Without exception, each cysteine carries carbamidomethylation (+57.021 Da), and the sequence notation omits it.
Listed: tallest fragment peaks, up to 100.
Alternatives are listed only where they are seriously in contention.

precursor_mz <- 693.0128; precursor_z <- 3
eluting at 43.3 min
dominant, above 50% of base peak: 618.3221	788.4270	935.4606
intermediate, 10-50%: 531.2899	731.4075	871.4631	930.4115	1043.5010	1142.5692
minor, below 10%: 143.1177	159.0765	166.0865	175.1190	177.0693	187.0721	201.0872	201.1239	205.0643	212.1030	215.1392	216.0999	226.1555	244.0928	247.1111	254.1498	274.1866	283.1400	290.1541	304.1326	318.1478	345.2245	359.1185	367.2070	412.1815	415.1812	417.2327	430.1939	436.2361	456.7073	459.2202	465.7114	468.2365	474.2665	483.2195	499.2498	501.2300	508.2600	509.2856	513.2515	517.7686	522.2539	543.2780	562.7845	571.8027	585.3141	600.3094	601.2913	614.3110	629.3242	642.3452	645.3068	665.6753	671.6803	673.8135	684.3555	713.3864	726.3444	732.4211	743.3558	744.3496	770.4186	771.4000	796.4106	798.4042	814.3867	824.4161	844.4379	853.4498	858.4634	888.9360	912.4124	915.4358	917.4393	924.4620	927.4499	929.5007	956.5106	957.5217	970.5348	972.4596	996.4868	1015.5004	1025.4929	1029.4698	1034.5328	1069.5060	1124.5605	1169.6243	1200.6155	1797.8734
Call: AGTAEAKDADLVM[Oxidation]GLSGEAVR (very strong, 99%)
Chemical formula: C85H145N25O33S; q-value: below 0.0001; Species: Sordaria macrospora; Neutral mass: 2076.017 Da; Residues the ladder does not order: A1-T3, A9-D10
Peak annotations: 175.1190 [y1 +R] | 274.1866 [y2 +V] | 345.2245 [y3 +A] | 474.2665 [y4 +E] | 531.2899 [y5 +G] | 618.3221 [y6 +S] | 731.4075 [y7 +L] | 788.4270 [y8 +G] | 935.4606 [y9 +M[Oxidation]] | 468.2365 [y9²⁺] | 1034.5328 [y10 +V] | 517.7686 [y10²⁺] | 824.4161 [y16²⁺] | 888.9360 [y17²⁺ +E] | 924.4620 [y18²⁺ +A] | 430.1939 [b5] | 501.2300 [b6 +A] | 629.3242 [b7 +K] | 744.3496 [b8 +D] | 930.4115 [b10 +AD] | 465.7114 [b10²⁺] | 1043.5010 [b11 +L] | 522.2539 [b11²⁺] | 1142.5692 [b12 +V] | 645.3068 [b13²⁺ +M[Oxidation]] | 673.8135 [b14²⁺ +G] | 600.3094 [y6-H2O] | 601.2913 [y6-NH3] | 713.3864 [y7-H2O] | 770.4186 [y8-H2O] | 771.4000 [y8-NH3] | 871.4631 [y9-CH4SO] | 436.2361 [y9-CH4SO²⁺] | 970.5348 [y10-CH4SO] | 212.1030 [b3-H2O] | 283.1400 [b4-H2O] | 412.1815 [b5-H2O] | 483.2195 [b6-H2O] | 726.3444 [b8-H2O] | 912.4124 [b10-H2O] | 456.7073 [b10-H2O²⁺] | 1025.4929 [b11-H2O] | 513.2515 [b11-H2O²⁺] | 1124.5605 [b12-H2O] | 562.7845 [b12-H2O²⁺] | 1015.5004 [a11] | 671.6803 [prec-CH4SO³⁺] | 159.0765 [int GT] | 177.0693 [int M[Oxidation]G-CO] | 187.0721 [int DA] | 201.0872 [int AE] | 201.1239 [int LS] | 205.0643 [int M[Oxidation]G] | 247.1111 [int VM[Oxidation]] | 304.1326 [int VM[Oxidation]G] | 318.1478 [int M[Oxidation]GL] | 415.1812 [int DADL]

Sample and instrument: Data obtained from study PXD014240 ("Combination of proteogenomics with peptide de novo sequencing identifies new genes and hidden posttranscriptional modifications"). The sample was prepared from Sordaria macrospora. Sample details: strain: R19027 (wild type); genotype: wild type; genome: PRJNA391581; material: mycelium; time: 7 days; medium: BMM liquid medium; method: trypsin digestion, pH 8. Proteins were proteolysed with trypsin.